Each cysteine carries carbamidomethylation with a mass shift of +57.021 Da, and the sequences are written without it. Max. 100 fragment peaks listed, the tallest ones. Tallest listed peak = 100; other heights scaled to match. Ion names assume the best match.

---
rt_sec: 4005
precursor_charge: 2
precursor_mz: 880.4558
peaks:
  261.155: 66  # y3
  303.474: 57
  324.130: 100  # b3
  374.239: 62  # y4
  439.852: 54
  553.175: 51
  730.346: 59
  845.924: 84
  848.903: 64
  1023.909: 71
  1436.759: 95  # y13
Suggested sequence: EGHPYFDKDVVVIGGK
Assignment confidence: toss-up
Measured neutral mass: 1758.897 Da

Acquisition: Species of origin: Bacillus atrophaeus ATCC 9372. Experimental condition: strain: ATCC 9372; material: spores; extract: SDS-PAGE single band, trypsin digest. Digest: trypsin. These spectra were measured on Q Exactive HF.